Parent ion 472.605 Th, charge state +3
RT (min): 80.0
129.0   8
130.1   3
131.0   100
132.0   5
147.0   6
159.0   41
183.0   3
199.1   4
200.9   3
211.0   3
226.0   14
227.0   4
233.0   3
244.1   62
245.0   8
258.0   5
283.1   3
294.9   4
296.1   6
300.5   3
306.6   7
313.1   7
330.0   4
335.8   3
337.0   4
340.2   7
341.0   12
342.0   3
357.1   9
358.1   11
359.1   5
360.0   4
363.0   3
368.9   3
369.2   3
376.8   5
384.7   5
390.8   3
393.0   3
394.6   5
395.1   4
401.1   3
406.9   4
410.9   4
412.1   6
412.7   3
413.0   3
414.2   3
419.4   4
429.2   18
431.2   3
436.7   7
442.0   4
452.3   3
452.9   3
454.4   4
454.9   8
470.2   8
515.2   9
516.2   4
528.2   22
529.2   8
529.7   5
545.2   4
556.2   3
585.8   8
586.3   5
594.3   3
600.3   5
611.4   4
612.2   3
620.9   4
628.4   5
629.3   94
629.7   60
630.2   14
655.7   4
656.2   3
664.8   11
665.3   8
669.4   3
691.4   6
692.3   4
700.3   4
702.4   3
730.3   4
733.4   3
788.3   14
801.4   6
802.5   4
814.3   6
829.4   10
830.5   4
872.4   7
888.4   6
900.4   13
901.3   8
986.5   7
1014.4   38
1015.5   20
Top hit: SASIRIPYVANPK
Posterior probability: 99%
Competing matches: none in contention
Chemical formula: C64H106N18O18; Intensity explained: 48%; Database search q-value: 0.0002; Taxon: Cupriavidus necator; Precursor neutral mass: 1414.793 Da
Fragment matches: {"147.0": "y1", "244.1": "y2", "358.1": "y3", "429.2": "y4", "528.2": "y5", "691.4": "y6", "788.3": "y7", "585.8": "y10²⁺", "629.3": "y11²⁺", "664.8": "y12²⁺", "159.0": "b2", "515.2": "b5", "628.4": "b6", "888.4": "b8", "226.0": "y2-H2O", "340.2": "y3-H2O", "131.0": "a2", "341.0": "b4-H2O or y3-NH3", "516.2": "b5 M+1"}

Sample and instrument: The sample originates from Cupriavidus necator H16. Experimental condition: strain: H16 (ATCC 17699); material: cell pellet; medium: defined minimal medium DSM 55 modified. The enzyme used for digestion was trypsin. Tandem mass spectra were obtained on Orbitrap Fusion Lumos. Fragment m/z values are accurate only to about 0.5.